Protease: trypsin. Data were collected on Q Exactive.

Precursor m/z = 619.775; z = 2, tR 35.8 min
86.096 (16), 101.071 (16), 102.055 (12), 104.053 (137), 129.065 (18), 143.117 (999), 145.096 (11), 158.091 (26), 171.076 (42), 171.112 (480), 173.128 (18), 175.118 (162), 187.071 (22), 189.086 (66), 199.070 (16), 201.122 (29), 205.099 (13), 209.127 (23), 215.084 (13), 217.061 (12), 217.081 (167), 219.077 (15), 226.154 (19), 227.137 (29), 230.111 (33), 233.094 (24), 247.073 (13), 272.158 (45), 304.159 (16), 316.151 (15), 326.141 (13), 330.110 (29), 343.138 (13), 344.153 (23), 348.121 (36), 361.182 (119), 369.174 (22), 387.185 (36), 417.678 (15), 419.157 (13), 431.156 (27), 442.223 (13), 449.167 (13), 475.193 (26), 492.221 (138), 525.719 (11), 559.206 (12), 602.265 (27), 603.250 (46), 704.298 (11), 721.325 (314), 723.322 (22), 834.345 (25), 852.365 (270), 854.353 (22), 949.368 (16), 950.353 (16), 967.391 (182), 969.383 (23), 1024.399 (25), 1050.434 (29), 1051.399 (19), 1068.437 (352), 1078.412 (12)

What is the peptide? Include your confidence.
AVTDMTQMGER
How sure: almost certain

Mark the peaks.
| m/z | ion |
|---|---|
| 101.071 | immonium Q |
| 102.055 | immonium E |
| 104.053 | immonium M |
| 143.117 | a2 |
| 158.091 | y1-NH3 |
| 171.112 | b2 |
| 173.128 | int(VT-CO) |
| 175.118 | y1 |
| 187.071 | int(GE) |
| 189.086 | int(TD-CO) |
| 199.070 | int(TD-H2O) |
| 201.122 | int(VT) |
| 205.099 | int(MT-CO) |
| 215.084 | int(MT-H2O) |
| 217.081 | int(TD) |
| 219.077 | int(DM-CO) |
| 230.111 | int(TQ) |
| 233.094 | int(MT) |
| 247.073 | int(DM) |
| 272.158 | b3 |
| 304.159 | y2 |
| 316.151 | int(VTD) |
| 330.110 | int(TDM-H2O) |
| 344.153 | y3-NH3 |
| 348.121 | int(TDM) |
| 361.182 | y3 |
| 369.174 | b4-H2O |
| 387.185 | b4 |
| 417.678 | y7-H2O++ |
| 449.167 | int(TDMT) |
| 475.193 | y4-NH3 |
| 492.221 | y4 |
| 525.719 | y9-H2O++ |
| 602.265 | y5-H2O |
| 603.250 | y5-NH3 |
| 704.298 | y6-NH3 |
| 721.325 | y6 |
| 852.365 | y7 |
| 967.391 | y8 |
| 1050.434 | y9-H2O |
| 1068.437 | y9 |